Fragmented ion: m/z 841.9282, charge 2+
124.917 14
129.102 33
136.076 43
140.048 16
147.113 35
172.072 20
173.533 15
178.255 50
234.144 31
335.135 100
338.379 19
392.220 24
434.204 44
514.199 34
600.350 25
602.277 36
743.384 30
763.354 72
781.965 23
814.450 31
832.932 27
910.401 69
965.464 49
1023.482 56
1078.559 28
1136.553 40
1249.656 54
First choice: GNYVIIIGHNPDENK [0.99]
Monoisotopic mass: 1681.8424 Da
Mass error: -0.3 ppm
Explained intensity: 51%
Bonds covered: 7 of 14
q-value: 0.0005
Precursor neutral mass: 1681.842 Da
Termini: one end was not made by the enzyme
Residues the ladder does not order: G1-N2, G8-N10, P11-N14
Explained peaks:
124.917 14 n/a
129.102 33 y1-H2O
136.076 43 Y immonium
140.048 16 n/a
147.113 35 y1
172.072 20 b2
173.533 15 n/a
178.255 50 n/a
234.144 31 n/a
335.135 100 b3
338.379 19 n/a
392.220 24 n/a
434.204 44 b4
514.199 34 n/a
600.350 25 n/a
602.277 36 y5
743.384 30 n/a
763.354 72 n/a
781.965 23 n/a
814.450 31 n/a
832.932 27 precursor-H2O++
910.401 69 y8
965.464 49 n/a
1023.482 56 y9
1078.559 28 n/a
1136.553 40 n/a
1249.656 54 y11

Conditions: Sample conditions: organism: Saccharomyces cerevisiae. The peptides result from digestion with trypsin. The method of fragmentation was HCD.